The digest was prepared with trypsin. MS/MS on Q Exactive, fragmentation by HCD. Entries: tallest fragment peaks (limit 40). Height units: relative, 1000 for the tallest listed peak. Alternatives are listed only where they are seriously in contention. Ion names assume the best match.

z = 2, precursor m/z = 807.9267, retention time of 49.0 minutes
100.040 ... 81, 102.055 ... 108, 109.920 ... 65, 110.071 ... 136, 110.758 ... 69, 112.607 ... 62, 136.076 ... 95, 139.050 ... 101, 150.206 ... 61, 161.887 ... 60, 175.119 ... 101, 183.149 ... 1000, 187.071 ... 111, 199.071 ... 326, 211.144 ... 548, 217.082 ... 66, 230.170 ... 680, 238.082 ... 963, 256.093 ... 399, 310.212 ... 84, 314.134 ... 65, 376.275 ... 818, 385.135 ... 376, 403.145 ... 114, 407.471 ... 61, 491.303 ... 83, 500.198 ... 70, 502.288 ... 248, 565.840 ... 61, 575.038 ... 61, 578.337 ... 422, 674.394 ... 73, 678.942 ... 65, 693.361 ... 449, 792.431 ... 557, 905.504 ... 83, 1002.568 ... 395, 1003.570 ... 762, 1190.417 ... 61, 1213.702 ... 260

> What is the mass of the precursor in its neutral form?
Take the m/z, subtract 1.00728, multiply what remains by 2, and you get 1613.839 Da.

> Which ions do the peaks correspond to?
376.275 (y1), 491.303 (y2), 578.337 (y3), 693.361 (y4), 792.431 (y5), 1002.568 (y7), 100.040 (b1), 187.071 (b2), 403.145 (b4), 500.198 (b5), 256.093 (b3-H2O), 385.135 (b4-H2O), 310.212 (internal PIV), 314.134 (internal SEP), 102.055 (imm. E), 230.170 (cleaved tag)

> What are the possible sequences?
[Acetyl]-GSSEPLPIVDSDK[TMT6plex]
Match probability: 99%